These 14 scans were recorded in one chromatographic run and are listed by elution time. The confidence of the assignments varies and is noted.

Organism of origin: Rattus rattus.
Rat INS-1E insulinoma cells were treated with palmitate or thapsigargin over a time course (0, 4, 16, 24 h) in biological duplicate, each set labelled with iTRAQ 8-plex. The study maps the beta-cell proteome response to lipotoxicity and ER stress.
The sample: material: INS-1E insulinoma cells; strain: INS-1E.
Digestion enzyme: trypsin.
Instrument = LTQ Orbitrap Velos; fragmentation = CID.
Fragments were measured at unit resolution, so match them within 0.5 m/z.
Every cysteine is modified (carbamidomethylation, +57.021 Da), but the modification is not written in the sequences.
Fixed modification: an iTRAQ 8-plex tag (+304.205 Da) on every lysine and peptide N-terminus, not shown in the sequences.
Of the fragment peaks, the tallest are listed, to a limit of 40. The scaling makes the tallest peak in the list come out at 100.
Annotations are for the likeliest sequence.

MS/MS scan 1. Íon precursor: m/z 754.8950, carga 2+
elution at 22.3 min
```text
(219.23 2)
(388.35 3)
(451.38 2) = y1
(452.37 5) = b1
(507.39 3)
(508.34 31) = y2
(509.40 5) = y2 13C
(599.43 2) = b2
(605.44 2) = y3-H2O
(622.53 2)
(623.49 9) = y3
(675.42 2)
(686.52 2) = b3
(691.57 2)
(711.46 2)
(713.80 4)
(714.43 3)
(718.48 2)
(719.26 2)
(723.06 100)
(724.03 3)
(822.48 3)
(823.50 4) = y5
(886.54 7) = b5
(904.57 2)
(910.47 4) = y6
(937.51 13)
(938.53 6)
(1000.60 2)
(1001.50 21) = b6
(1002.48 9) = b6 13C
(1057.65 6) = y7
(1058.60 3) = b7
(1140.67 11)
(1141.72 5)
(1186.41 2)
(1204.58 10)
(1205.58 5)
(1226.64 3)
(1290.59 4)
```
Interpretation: M[Oxidation]FSAEN[Deamidated]GK
Certainty: very high
Also possible: nothing close
Explained intensity: 36%; Cleavages seen: 6 of 7; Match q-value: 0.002; Source protein: Transaldolase (Taldo1, Q9EQS0)

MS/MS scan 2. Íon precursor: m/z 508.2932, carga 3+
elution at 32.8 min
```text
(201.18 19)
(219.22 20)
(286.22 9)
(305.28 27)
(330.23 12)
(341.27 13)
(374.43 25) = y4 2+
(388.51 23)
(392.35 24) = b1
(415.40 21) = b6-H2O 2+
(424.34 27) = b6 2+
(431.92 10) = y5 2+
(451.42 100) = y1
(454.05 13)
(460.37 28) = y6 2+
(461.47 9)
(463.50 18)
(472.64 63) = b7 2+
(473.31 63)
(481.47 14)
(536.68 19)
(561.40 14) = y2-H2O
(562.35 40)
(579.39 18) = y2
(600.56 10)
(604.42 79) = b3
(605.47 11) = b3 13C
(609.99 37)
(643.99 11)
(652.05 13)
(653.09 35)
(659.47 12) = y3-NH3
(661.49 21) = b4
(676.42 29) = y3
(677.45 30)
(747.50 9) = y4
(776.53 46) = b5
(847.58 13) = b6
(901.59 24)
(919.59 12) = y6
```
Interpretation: SVLGDAD[Dehydrated]QK
Certainty: high
Also possible: nothing close
Explained intensity: 55%; Cleavages seen: 7 of 8; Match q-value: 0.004; Source protein: Alanine--tRNA ligase, cytoplasmic (Aars1, P50475)

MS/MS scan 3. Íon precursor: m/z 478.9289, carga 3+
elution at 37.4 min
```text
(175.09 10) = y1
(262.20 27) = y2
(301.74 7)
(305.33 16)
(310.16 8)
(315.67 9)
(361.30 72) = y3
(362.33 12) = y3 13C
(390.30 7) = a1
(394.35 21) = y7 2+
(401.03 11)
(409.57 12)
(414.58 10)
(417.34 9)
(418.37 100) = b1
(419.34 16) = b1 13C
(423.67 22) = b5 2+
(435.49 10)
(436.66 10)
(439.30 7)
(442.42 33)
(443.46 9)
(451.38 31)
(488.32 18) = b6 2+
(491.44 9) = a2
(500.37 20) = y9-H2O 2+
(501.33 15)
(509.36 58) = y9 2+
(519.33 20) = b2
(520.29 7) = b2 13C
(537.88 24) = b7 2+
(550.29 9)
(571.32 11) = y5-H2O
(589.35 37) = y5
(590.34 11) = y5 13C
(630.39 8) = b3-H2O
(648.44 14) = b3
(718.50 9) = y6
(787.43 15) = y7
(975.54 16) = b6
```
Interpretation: ITES[Dehydrated]EEVVSR
Certainty: low
Also possible: ITESE[Dehydrated]EVVSR - very low; ITE[Dehydrated]SEEVVSR - very low; IT[Dehydrated]ESEEVVSR - very low
Too few site-determining ions to place the modification firmly.
Source protein: Prelamin-A/C (Lmna, P48679)

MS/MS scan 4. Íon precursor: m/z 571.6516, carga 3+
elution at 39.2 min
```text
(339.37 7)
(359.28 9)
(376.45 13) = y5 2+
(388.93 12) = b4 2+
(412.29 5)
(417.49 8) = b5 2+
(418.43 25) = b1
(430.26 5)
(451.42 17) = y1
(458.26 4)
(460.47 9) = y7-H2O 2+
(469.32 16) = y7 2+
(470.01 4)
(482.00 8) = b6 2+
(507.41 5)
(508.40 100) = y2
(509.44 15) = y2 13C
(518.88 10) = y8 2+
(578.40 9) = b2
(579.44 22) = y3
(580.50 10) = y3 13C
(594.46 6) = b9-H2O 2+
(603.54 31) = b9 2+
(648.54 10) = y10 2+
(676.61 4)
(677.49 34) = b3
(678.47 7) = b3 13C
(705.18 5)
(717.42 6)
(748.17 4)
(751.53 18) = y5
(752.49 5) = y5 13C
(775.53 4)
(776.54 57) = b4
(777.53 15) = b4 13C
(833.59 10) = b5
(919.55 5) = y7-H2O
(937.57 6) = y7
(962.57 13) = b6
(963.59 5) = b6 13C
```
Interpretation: ICVVGEN[Deamidated]GAGK
Certainty: high
Also possible: nothing close
Explained intensity: 89%; Cleavages seen: 9 of 10; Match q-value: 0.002; Source protein: ATP-binding cassette sub-family F member 3 (Abcf3, Q66H39)

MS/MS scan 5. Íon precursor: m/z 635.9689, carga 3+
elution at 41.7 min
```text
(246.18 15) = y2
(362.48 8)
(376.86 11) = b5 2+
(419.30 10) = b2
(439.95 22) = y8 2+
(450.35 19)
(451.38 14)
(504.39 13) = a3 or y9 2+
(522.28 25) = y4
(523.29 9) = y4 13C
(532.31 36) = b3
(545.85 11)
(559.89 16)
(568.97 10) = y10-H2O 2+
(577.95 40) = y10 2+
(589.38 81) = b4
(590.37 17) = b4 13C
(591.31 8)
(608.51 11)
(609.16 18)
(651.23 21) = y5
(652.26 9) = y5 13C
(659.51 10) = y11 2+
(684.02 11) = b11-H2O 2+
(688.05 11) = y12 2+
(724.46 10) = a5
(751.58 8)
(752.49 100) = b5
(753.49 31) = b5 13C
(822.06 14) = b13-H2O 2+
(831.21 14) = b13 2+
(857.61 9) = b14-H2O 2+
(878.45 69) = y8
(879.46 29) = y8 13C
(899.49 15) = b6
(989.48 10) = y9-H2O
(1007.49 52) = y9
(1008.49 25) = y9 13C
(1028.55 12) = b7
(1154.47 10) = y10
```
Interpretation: GGLGYM[Oxidation]EGT[Dehydrated]SEFEAR
Certainty: low
Also possible: GGLGYM[Oxidation]EGTS[Dehydrated]EFEAR - very low
Too few site-determining ions to place the modification firmly.
Source protein: Tyrosine-protein kinase BAZ1B (Baz1b, A6J0E2)

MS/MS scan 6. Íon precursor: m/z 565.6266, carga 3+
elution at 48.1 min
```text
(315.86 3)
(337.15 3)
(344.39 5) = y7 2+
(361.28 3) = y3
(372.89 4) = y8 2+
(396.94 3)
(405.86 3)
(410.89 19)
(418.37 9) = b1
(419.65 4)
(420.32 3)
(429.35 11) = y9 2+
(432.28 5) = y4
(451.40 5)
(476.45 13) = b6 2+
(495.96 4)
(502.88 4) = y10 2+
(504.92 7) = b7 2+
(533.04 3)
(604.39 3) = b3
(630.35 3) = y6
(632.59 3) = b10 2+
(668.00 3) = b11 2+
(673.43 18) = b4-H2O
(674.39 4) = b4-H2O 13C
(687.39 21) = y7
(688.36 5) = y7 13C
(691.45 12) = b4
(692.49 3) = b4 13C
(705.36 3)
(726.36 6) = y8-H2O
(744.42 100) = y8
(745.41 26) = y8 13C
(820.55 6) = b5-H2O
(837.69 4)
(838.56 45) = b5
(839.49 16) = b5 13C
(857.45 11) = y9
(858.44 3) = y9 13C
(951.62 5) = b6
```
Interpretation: LEGSFLGGS[Dehydrated]EAGER
Certainty: low
Also possible: LEGSFLGGSE[Dehydrated]AGER - very low
Too few site-determining ions to place the modification firmly.
Source protein: Neurosecretory protein VGF (Vgf, P20156)

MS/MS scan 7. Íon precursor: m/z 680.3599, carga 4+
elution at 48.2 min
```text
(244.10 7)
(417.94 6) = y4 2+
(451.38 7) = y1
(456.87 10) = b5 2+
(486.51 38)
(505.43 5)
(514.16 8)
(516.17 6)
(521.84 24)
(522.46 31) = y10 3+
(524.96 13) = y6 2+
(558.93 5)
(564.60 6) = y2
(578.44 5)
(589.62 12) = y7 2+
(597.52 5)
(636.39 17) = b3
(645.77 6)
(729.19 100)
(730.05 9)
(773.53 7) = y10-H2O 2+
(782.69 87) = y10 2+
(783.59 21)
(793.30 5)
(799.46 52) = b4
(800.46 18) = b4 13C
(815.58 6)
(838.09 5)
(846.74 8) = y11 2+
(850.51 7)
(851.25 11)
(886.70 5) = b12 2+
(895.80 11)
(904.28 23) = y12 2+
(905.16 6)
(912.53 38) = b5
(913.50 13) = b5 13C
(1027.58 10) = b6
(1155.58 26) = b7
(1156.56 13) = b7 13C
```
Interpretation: TDDYLDQP[Oxidation]CLETINRIK
Certainty: moderate
Also possible: nothing close

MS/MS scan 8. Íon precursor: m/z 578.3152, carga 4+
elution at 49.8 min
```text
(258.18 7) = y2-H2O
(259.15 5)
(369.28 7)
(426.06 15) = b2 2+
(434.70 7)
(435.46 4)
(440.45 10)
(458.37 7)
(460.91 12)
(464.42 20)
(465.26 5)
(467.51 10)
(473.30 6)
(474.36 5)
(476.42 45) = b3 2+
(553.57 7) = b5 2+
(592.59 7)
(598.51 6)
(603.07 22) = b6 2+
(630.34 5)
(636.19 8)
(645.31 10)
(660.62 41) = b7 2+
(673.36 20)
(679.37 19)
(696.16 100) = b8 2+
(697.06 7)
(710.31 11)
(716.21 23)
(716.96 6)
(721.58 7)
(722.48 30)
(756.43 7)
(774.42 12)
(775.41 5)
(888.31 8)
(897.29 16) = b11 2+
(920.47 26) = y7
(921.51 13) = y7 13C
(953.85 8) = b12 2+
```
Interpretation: LKTPGVDAPSW[Dioxidation]LEEQ
Certainty: moderate
Also possible: nothing close

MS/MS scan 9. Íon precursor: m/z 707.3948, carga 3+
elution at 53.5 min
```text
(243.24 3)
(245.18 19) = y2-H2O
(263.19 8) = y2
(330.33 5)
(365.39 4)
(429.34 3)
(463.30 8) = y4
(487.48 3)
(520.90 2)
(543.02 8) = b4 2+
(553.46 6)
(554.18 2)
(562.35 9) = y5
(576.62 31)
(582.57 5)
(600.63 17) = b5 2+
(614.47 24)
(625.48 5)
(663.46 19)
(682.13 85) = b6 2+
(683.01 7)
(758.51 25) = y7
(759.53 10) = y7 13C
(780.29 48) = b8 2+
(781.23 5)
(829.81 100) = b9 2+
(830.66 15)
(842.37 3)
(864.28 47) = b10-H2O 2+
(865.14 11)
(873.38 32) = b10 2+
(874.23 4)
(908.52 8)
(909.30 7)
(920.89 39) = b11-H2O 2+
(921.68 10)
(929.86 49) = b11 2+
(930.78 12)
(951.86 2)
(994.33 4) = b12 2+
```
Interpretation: SFIKDYPVVSIED
Certainty: very high
Also possible: nothing close
Explained intensity: 72%; Cleavages seen: 8 of 12; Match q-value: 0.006

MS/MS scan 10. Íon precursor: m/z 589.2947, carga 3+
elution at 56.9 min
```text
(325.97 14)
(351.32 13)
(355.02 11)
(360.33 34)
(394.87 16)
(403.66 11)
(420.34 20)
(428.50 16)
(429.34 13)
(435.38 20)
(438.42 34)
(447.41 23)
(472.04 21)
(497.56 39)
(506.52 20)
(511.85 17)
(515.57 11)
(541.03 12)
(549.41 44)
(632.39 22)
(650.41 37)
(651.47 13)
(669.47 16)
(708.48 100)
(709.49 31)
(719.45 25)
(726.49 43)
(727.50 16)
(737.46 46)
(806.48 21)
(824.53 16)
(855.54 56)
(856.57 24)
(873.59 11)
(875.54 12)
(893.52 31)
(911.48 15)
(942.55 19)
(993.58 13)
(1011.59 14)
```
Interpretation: no confident match

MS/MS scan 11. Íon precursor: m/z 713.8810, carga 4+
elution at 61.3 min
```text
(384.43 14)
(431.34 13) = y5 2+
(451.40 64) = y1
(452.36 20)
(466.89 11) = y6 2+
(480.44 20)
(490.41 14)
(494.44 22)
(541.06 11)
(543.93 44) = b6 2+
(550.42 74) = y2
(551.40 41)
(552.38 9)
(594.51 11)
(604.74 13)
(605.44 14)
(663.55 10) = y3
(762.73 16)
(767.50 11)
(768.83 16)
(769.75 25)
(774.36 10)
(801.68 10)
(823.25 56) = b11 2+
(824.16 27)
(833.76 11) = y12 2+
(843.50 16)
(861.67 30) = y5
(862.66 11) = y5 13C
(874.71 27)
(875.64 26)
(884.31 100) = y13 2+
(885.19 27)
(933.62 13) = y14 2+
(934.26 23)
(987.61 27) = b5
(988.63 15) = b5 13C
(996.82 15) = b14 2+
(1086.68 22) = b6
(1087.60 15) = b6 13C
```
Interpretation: FVCM[Dioxidation]LVTEDNVFEAPTLVK
Certainty: high
Also possible: nothing close
Explained intensity: 56%; Cleavages seen: 9 of 18; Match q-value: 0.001; Source protein: CD166 antigen (Alcam, O35112)

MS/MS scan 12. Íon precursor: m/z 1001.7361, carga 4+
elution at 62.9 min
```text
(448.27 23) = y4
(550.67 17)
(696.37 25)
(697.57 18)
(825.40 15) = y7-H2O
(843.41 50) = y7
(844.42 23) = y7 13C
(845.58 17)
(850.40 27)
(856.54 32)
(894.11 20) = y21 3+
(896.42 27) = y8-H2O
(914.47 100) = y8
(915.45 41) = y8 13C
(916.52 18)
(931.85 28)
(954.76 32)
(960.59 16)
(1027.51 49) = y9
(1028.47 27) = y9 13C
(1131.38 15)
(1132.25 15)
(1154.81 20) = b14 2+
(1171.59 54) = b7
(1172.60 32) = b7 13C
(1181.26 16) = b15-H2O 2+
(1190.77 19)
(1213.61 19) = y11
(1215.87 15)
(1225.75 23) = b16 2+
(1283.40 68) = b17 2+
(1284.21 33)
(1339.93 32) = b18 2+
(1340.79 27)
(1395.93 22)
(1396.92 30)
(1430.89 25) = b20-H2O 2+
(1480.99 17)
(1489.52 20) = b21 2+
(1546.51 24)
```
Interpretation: EIYENM[Oxidation]APGENKCFAADIISVLAMTM[Dioxidation]SGER
Certainty: very low
Also possible: EIYENM[Oxidation]APGENKCFAADIISVLAM[Dioxidation]TMSGER - very low
Too few site-determining ions to place the modification firmly.

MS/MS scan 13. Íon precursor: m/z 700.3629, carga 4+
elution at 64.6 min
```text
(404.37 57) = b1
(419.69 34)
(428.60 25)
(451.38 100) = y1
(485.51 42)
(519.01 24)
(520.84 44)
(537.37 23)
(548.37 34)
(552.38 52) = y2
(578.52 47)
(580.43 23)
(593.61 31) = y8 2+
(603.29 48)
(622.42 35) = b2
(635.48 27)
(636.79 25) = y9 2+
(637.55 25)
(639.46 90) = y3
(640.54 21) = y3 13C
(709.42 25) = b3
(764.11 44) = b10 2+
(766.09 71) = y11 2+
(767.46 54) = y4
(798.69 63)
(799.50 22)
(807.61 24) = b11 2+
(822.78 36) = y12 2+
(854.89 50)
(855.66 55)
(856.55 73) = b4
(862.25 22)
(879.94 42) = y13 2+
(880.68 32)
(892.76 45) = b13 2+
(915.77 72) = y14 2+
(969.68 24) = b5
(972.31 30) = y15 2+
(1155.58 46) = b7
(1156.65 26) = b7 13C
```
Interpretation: VW[Dioxidation]SM[Oxidation]LADLEESLGTFQSTK
Certainty: high
Also possible: nothing close
Explained intensity: 61%; Cleavages seen: 15 of 18; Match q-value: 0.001; Source protein: Pre-mRNA-splicing factor SYF1 (Xab2, Q99PK0)

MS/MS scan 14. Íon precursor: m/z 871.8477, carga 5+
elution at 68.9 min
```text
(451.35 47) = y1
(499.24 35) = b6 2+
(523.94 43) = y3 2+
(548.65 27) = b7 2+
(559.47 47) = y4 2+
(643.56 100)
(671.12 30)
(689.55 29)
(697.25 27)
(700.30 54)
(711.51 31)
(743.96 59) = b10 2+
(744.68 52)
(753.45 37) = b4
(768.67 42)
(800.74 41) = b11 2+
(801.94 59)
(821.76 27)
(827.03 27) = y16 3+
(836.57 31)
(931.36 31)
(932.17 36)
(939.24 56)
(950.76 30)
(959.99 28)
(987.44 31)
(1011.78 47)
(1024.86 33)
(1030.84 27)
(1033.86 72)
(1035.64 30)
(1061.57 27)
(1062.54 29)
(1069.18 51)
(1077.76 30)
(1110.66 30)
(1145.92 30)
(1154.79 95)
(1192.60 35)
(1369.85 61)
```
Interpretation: HVVLDEVDQM[Oxidation]LDM[Dioxidation]GFADQVEEILCVAYKK
Certainty: very low
Also possible: nothing close